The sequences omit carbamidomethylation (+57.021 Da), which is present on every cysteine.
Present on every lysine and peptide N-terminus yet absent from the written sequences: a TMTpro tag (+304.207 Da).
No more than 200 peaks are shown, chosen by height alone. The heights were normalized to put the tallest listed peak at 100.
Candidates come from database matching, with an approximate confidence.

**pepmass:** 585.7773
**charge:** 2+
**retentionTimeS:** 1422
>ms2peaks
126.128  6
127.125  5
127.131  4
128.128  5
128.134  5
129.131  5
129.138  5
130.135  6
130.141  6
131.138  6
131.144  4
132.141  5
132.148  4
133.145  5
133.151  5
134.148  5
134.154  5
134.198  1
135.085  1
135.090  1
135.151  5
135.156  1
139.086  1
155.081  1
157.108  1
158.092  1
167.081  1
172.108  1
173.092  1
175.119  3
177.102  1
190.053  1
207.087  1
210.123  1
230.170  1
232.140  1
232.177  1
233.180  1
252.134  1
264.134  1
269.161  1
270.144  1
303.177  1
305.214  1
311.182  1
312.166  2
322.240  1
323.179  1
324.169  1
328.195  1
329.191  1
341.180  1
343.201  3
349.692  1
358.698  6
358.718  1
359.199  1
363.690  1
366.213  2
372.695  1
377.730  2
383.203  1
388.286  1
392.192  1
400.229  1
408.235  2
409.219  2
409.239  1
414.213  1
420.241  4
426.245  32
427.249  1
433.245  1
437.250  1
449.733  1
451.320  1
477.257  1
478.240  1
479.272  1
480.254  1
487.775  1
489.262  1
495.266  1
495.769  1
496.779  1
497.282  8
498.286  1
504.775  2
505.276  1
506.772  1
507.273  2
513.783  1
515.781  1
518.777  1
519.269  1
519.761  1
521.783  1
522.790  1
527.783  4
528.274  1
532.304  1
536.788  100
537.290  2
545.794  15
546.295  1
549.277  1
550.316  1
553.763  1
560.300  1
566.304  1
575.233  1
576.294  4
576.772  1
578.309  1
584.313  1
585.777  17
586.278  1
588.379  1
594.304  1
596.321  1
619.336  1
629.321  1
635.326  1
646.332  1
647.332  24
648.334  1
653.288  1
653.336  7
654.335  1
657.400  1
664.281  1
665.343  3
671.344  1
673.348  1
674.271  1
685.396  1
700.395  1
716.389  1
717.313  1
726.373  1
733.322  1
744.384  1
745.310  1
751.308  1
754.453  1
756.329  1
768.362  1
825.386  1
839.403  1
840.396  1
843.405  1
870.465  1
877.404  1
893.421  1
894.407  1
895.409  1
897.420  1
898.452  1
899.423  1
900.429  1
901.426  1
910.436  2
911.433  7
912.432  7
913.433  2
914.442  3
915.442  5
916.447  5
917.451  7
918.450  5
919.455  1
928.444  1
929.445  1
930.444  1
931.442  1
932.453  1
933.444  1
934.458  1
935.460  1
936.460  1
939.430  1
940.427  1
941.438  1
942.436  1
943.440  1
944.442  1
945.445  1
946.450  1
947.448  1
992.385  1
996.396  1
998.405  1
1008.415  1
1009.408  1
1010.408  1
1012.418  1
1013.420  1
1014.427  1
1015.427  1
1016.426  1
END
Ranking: {"DSAS[+79.9663]PPGR": "99%"}
PTMs: phosphorylation on S4
Molecular formula: C39[13C]7H77N12[15N]2O19P
Explained intensity: 68%
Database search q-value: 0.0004
Species: Homo sapiens
Order not shown by the fragments: none
Annotation: 175.119 is y1, 232.140 is y2, 329.191 is y3, 426.245 is y4, 664.281 is y6, 751.308 is y7, 420.241 is b1, 507.273 is b2, 578.309 is b3, 745.310 is b4, 157.108 is y1-18, 158.092 is y1-17, 311.182 is y3-18, 312.166 is y3-17, 408.235 is y4-18, 409.219 is y4-17, 495.266 is y5-98, 575.233 is y5-18, 566.304 is y6-98, 653.336 is y7-98, 489.262 is b2-18, 560.300 is b3-18, 647.332 is b4-98, 744.384 is b5-98, 898.452 is b7-98, 550.316 is a3, 717.313 is a4, 536.788 is precursor-98^2+, 576.772 is precursor-18^2+, 585.777 is precursor^2+, 155.081 is internal PG, 252.134 is internal PPG, 305.214 is tag ion, 126.128 is reporter, 127.125 is reporter, 127.131 is reporter, 128.128 is reporter, 128.134 is reporter, 129.131 is reporter, 129.138 is reporter, 130.135 is reporter, 130.141 is reporter, 131.138 is reporter, 131.144 is reporter, 132.141 is reporter, 132.148 is reporter, 133.145 is reporter, 133.151 is reporter, 134.148 is reporter, 134.154 is reporter, 135.151 is reporter, 135.156 is reporter, 409.239 is y4-18 isotope, 427.249 is y4 isotope, 537.290 is precursor-98^2+ isotope, 586.278 is precursor^2+ isotope, 648.334 is b4-98 isotope, 654.335 is y7-98 isotope

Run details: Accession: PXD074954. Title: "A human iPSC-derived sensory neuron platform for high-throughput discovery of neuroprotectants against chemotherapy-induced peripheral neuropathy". Material from Homo sapiens was analysed. Recorded for this sample: run type: fraction series; extract: Fe-NTA phosphopeptide enrichment; fraction: 17. The protein sample was treated with trypsin for digestion. Setup: Orbitrap Ascend, HCD.